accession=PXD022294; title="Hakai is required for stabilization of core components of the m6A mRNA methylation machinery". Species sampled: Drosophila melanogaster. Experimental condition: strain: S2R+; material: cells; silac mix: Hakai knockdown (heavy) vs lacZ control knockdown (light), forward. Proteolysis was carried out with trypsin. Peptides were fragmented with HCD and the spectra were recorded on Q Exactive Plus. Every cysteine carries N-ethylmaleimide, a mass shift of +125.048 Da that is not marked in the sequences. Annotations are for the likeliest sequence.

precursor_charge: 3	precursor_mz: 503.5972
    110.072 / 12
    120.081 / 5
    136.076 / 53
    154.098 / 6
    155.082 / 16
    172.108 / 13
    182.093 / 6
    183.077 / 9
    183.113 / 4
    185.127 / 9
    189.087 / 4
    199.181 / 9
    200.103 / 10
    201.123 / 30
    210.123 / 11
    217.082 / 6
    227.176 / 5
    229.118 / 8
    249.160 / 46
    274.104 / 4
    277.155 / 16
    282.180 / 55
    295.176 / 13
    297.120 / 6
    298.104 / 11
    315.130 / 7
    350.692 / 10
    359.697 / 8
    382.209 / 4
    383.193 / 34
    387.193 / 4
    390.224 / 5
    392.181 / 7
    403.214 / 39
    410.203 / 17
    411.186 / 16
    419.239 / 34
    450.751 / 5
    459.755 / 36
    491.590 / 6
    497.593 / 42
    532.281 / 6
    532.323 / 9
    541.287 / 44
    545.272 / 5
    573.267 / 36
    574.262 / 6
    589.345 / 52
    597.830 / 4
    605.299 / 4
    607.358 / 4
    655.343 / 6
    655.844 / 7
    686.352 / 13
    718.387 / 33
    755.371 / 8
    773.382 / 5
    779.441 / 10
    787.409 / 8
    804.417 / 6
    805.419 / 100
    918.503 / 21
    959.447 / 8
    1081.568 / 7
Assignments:
185.127,y1+
282.180,y2+
419.239,y3+
210.123,y3++
532.323,y4+
589.345,y5+
295.176,y5++
718.387,y6+
359.697,y6++
805.419,y7+
403.214,y7++
918.503,y8+
459.755,y8++
1081.568,y9+
541.287,y9++
597.830,y10++
655.343,y11++
200.103,b2+
315.130,b3+
350.692,y6-H2O++
787.409,y7-H2O+
450.751,y8-H2O++
532.281,y9-H2O++
182.093,b2-H2O+
183.077,b2-NH3+
297.120,b3-H2O+
298.104,b3-NH3+
410.203,b4-H2O+
411.186,b4-NH3+
573.267,b5-H2O+
686.352,b6-H2O+
773.382,b7-H2O+
959.447,b9-H2O+
605.299,b11-H2O++
172.108,a2+
497.593,parent-H2O+++
183.113,int. LS-H2O
189.087,int. SE-CO
201.123,int. LS
217.082,int. SE
229.118,int. DI
249.160,int. IY-CO
274.104,int. SEG
277.155,int. IY
392.181,int. DIY
110.072,immonium H
136.076,immonium Y
655.844,y11++ M+1
Sequence: QADIYLSEGLHPR(+10.01) - almost certain, 99%
Modifications: a heavy SILAC label on R13
Chemical formula: C60[13C]6H103N15[15N]4O21
Monoisotopic mass: 1507.7659 Da
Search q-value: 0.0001
Order not fixed by the main ion series: Q1-A2